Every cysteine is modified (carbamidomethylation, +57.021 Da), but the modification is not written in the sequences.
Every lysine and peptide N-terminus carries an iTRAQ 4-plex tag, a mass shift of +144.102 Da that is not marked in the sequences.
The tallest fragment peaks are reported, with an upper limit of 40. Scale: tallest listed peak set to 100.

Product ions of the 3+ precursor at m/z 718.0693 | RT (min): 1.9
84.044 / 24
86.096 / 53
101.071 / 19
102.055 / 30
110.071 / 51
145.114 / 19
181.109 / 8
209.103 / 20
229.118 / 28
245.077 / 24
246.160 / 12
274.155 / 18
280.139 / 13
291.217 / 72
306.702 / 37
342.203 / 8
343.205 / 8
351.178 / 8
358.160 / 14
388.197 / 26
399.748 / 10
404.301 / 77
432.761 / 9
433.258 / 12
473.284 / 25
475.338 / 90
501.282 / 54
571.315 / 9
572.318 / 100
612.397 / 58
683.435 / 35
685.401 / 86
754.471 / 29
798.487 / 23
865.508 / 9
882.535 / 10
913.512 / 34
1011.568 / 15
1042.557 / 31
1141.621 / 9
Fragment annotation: 291.217 (y1 +K), 404.301 (y2 +L), 475.338 (y3 +A), 612.397 (y4 +H), 306.702 (y4++), 683.435 (y5 +A), 754.471 (y6 +A), 882.535 (y7 +Q), 1011.568 (y8 +E), 274.155 (b1 +E), 388.197 (b2 +N), 501.282 (b3 +L), 572.318 (b4 +A), 685.401 (b5 +L), 798.487 (b6 +L), 913.512 (b7 +D), 1042.557 (b8 +E), 1141.621 (b9 +V), 865.508 (y7-NH3), 433.258 (y7-NH3++), 246.160 (a1), 473.284 (a3), 181.109 (int. AH-CO), 209.103 (int. AH), 229.118 (int. LD), 245.077 (int. DE), 280.139 (int. AAH), 342.203 (int. LLD), 351.178 (int. AAHA), 358.160 (int. LDE), 84.044 (imm E-H2O), 86.096 (imm L/I), 101.071 (imm Q), 102.055 (imm E), 110.071 (imm H)
Peptide: ENLALLDEVEQAAHALK
Confidence: 0.99
PTMs: only the fixed ones; Chemical formula: C89[13C]6H158N24[15N]2O30; Precursor error: +3.8 ppm

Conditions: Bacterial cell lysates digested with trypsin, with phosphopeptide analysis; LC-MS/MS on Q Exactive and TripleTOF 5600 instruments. Experimental condition: organism: Helicobacter pylori. Protease for the digest: trypsin.